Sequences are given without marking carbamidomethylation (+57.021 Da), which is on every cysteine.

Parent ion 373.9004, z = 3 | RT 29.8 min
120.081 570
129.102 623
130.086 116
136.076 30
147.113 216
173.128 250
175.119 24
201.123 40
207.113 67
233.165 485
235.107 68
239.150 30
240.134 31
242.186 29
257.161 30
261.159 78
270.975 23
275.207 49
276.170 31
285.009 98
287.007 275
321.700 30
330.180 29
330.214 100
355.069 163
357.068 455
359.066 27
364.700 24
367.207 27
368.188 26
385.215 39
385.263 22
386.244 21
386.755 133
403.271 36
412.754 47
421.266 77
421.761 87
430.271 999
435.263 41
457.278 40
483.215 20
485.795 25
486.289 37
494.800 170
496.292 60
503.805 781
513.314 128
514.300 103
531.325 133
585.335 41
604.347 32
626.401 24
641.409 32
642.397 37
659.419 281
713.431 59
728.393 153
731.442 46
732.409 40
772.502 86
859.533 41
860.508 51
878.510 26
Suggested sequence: LFSLKQQKK
Match probability: 99%
Lower-ranked matches: n/a
Modified residues: none
Formula: C52H90N14O13
Calculated monoisotopic mass: 1118.6812 Da
Mass error: -1.6 ppm
Cleavages seen: 7 of 8
Precursor neutral mass: 1118.679 Da
Stretches of unproven order: none
Interpreted peaks:
mz,ion
120.081,immonium F
129.102,y1-H2O
130.086,y1-NH3
147.113,y1
173.128,int SL-CO
201.123,int SL
207.113,int FS-CO
233.165,a2
235.107,int FS
242.186,int LK
257.161,int KQ
261.159,b2
275.207,y2
321.700,y5-NH3++
330.180,b3-H2O
330.214,y5++
386.244,y3-NH3
386.755,y6++
421.266,y7-H2O++
421.761,y7-NH3++
430.271,y7++
457.278,int SLKQ
494.800,y8-H2O++
503.805,y8++
513.314,y4-H2O
514.300,y4-NH3
531.325,y4
642.397,y5-NH3
659.419,y5
772.502,y6
859.533,y7

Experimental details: Material from Homo sapiens was analysed. Cleaved with trypsin. Note that fragmentation was by HCD.